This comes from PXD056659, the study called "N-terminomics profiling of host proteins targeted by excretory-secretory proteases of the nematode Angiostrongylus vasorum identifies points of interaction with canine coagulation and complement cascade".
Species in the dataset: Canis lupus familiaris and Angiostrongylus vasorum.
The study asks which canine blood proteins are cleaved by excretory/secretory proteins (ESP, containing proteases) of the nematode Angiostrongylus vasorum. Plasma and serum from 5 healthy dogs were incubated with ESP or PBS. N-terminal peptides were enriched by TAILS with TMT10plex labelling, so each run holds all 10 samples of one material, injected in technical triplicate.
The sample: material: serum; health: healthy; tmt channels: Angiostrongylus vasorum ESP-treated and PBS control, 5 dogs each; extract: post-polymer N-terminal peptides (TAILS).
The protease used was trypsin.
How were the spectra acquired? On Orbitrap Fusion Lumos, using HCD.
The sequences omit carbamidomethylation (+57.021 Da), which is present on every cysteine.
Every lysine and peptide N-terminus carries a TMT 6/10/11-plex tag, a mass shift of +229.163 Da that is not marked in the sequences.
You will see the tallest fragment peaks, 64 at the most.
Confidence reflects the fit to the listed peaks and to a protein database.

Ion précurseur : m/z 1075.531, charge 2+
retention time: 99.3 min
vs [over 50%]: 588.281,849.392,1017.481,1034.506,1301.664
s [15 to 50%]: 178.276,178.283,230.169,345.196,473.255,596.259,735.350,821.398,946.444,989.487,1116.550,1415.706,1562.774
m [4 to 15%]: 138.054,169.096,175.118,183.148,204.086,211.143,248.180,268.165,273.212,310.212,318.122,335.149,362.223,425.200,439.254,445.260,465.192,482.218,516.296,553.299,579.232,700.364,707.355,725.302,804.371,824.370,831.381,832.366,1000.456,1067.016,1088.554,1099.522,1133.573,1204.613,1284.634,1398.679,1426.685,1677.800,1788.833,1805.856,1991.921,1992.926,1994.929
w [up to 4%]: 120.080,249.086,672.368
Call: DQDFNPAVPLVENFCR
Confidence: 99%
Modifications: only the fixed ones
Formula: C92[13C]4H145N24[15N]O29S
Monoisotopic mass: 2149.0465 Da
Matched intensity: 87%
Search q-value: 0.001
Protein match: Prothrombin (F2, A0A8C0SEK6)
Observed mass: 2149.047 Da
Peak annotations: y1 = 175.118, y2 = 335.149, y3 = 482.218, y4 = 596.259, y5 = 725.302, y6 = 824.370, y8 = 1034.506, y9 = 1133.573, y10 = 1204.613, y11 = 1301.664, y12 = 1415.706, y13 = 1562.774, y14 = 1677.800, y15 = 1805.856, b1 = 345.196, b2 = 473.255, b3 = 588.281, b4 = 735.350, b5 = 849.392, b6 = 946.444, b7 = 1017.481, b8 = 1116.550, y2-NH3 = 318.122, y3-NH3 = 465.192, y4-NH3 = 579.232, y11-NH3 = 1284.634, y12-NH3 = 1398.679, y15-NH3 = 1788.833, b5-H2O = 831.381, b5-NH3 = 832.366, b7-NH3 = 1000.456, b8-NH3 = 1099.522, a2 = 445.260, a4 = 707.355, a5 = 821.398, a7 = 989.487, a8 = 1088.554, p-NH3++ = 1067.016, PA internal = 169.096, PL-CO internal = 183.148, PL internal = 211.143, PAV internal = 268.165, VPL internal = 310.212, PLVE internal = 439.254, PLVEN internal = 553.299, PLVENF internal = 700.364, imm(F) = 120.080, whole tag = 230.169